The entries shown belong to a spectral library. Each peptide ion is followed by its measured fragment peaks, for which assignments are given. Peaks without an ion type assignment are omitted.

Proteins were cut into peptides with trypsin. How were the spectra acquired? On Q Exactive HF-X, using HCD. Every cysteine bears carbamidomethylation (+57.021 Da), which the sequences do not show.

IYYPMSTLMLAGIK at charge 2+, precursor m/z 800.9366
104.055=8.01% [immonium M] 129.104=9.31% [y1-H2O] 130.088=7.35% [y1-NH3] 136.078=60.84% [immonium Y] 147.114=14.40% [y1]
157.136=9.39% [int. LA-CO] 185.131=9.00% [int. LA] 201.109=14.10% [int. PM-CO] 229.102=10.75% [int. PM] 233.132=5.60% [int. YP-CO]
242.154=6.39% [int. LAG] 249.163=83.98% [a2] 261.127=6.52% [int. YP] 277.158=100.00% [b2] 317.223=5.08% [y3]
388.262=6.74% [y4] 501.347=5.82% [y5] 572.330=5.65% [y11-H2O^2] 581.331=44.34% [y11^2] 632.390=9.20% [y6]
662.861=21.36% [y12^2] 745.474=5.94% [y7] 846.517=6.92% [y8] 933.556=28.98% [y9] 1064.595=18.42% [y10]
1161.649=85.01% [y11] 1324.718=14.33% [y12]
P(correct): 99%

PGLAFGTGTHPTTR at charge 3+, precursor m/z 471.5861
110.073=40.50% [immonium H] 120.083=31.01% [immonium F] 127.089=16.53% [a2] 131.083=6.38% [int. GT-CO] 143.120=13.83% [int. GL-CO]
155.084=75.83% [b2] 157.136=7.13% [int. LA-CO] 159.079=8.94% [int. GT] 171.115=28.17% [int. GL] 175.121=19.03% [y1]
185.131=6.95% [int. LA] 199.111=12.94% [int. PT] 237.640=6.89% [y4^2] 240.174=7.41% [a3] 242.153=16.97% [int. GLA]
268.169=35.79% [b3] 306.172=10.90% [y5^2] 311.212=10.08% [a4] 339.208=13.44% [b4] 385.205=8.80% [y7^2]
435.731=12.60% [y8^2] 455.237=7.88% [y9-H2O^2] 456.259=6.36% [y4-H2O] 464.240=28.22% [y9^2] 474.274=100.00% [y4]
528.772=10.00% [y10-H2O^2] 537.778=39.21% [y10^2] 564.290=8.37% [y11-H2O^2] 573.296=29.25% [y11^2] 611.335=20.09% [y5]
658.345=9.92% [y13^2] 712.382=7.41% [y6] 769.402=22.29% [y7] 870.454=9.13% [y8] 927.477=32.18% [y9]
1074.545=10.30% [y10]
P(correct): 99%